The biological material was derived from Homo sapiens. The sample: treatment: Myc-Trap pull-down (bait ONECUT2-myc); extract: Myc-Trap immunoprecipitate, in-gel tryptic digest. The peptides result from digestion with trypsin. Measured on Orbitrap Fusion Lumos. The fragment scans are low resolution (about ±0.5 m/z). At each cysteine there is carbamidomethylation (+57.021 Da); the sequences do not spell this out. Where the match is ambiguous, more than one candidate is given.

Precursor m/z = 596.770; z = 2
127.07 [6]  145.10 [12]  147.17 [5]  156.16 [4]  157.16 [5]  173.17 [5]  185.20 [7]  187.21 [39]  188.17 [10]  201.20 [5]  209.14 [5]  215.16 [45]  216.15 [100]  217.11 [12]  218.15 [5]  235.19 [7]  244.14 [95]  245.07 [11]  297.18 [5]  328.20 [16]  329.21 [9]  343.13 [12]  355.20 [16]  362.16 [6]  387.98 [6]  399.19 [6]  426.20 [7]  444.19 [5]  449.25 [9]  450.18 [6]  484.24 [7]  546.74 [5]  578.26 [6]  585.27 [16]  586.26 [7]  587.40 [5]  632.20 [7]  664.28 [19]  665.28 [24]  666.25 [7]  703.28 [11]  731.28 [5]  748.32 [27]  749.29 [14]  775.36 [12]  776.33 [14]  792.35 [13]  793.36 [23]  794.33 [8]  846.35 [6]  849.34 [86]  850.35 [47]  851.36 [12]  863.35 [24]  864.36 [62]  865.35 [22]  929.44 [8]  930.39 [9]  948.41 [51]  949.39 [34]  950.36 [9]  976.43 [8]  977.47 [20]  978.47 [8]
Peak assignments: y1 (147.17); a2 (216.15); y2 (244.14); y3 (343.13); b3-H2O (355.20); b4-H2O (426.20); b4 (444.19); y5-NH3 (585.27); y5-NH3 isotope (586.26); y6 (749.29); y8 or b8 (949.39)
Candidates:
1. DQEAM(+15.99)QMVPK - 80%
2. DQEAMQM(+15.99)VPK - 15%
Positional isomers that this scan does not fully resolve.
Source protein: DENN domain-containing protein 1C (DENND1C, Q8IV53)
Location: 41-50
Species: Homo sapiens
Precursor neutral mass: 1191.525 Da